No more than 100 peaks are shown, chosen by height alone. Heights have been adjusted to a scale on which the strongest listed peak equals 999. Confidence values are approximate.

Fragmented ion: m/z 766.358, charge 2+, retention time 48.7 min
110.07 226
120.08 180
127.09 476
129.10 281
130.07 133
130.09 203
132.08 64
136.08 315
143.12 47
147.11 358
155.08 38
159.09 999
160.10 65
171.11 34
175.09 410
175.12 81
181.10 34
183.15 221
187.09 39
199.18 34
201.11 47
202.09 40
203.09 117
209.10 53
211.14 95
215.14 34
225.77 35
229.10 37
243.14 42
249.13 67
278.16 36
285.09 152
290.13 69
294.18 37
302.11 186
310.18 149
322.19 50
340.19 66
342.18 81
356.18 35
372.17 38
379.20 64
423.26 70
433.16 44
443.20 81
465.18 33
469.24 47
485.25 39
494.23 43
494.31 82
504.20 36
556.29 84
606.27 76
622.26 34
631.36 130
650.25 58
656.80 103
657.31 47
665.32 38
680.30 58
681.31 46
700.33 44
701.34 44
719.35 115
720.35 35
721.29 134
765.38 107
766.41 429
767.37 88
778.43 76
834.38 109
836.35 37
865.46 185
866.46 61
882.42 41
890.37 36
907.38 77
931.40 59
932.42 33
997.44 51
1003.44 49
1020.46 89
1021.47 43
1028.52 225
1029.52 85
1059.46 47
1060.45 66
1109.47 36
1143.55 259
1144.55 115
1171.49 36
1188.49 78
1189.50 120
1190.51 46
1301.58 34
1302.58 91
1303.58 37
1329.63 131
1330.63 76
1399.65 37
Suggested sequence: AMWDYSFHALYK
Estimated probability: 0.99
Elemental formula: C74H98N16O18S; Monoisotopic mass: 1530.6966 Da; Share of listed intensity explained: 53%; Backbone bonds with an ion: 9 of 11; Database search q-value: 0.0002
Labelled peaks: 147.11 = y1; 310.18 = y2; 423.26 = y3; 631.36 = y5; 778.43 = y6; 865.46 = y7; 1028.52 = y8; 1143.55 = y9; 1329.63 = y10; 665.32 = y10^2; 203.09 = b2; 504.20 = b4; 129.10 = y1-H2O; 130.09 = y1-NH3; 656.80 = y10-NH3^2; 175.09 = a2; 209.10 = internal HA; 302.11 = internal WD; 322.19 = internal HAL; 356.18 = internal FHA; 372.17 = internal SFH; 433.16 = internal MWD; 443.20 = internal SFHA; 465.18 = internal WDY; 485.25 = internal HALY; 110.07 = H immonium; 120.08 = F immonium; 136.08 = Y immonium; 159.09 = W immonium; 160.10 = W immonium 13C; 657.31 = y10-NH3^2 13C; 866.46 = y7 13C; 1029.52 = y8 13C; 1144.55 = y9 13C; 1330.63 = y10 13C

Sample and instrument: The protease used was trypsin. Fragmentation method: HCD.